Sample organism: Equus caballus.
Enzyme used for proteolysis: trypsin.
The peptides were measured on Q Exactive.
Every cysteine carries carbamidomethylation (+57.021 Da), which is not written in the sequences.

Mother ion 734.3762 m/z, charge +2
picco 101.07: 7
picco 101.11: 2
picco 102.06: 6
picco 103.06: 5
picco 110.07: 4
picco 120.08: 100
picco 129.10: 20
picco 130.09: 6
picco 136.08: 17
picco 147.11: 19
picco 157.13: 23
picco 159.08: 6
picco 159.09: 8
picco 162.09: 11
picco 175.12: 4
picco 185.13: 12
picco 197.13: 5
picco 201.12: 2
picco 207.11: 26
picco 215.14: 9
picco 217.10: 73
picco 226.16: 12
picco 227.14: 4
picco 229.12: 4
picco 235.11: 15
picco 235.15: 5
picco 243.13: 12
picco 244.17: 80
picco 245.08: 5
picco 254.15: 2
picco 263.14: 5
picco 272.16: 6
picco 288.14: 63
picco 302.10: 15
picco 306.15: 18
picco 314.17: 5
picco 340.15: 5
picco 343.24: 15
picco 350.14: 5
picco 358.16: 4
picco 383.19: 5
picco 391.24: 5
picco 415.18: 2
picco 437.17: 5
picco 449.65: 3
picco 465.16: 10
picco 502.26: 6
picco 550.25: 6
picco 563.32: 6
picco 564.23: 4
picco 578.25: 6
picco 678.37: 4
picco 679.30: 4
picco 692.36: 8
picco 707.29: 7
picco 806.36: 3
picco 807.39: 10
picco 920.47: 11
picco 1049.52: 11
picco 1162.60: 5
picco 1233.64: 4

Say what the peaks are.
147.11 (y1+ +K), 244.17 (y2+ +P), 343.24 (y3+ +V), 563.32 (y5+ +GY), 692.36 (y6+ +E), 807.39 (y7+ +D), 920.47 (y8+ +L), 1049.52 (y9+ +E), 1162.60 (y10+ +L), 1233.64 (y11+ +A), 235.11 (b2+ +FS), 306.15 (b3+ +A), 129.10 (y1-H2O+), 130.09 (y1-NH3+), 226.16 (y2-H2O+), 227.14 (y2-NH3+), 217.10 (b2-H2O+), 288.14 (b3-H2O+), 207.11 (a2+), 157.13 (int. AL-CO), 159.08 (int. SA), 185.13 (int. AL), 197.13 (int. VP), 201.12 (int. LD-CO), 215.14 (int. LE-CO), 229.12 (int. LD), 235.15 (int. YV-CO), 243.13 (int. LE), 245.08 (int. DE), 254.15 (int. SAL-H2O), 263.14 (int. YV), 272.16 (int. SAL), 302.10 (int. DEG), 314.17 (int. ALE), 340.15 (int. ELD-H2O), 350.14 (int. EGY), 358.16 (int. ELD), 415.18 (int. LDEG), 465.16 (int. DEGY), 101.11 (imm K), 102.06 (imm E), 120.08 (imm F), 136.08 (imm Y)

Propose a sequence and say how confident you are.
* FSALELDEGYVPK, 99%

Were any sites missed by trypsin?
Zero missed sites.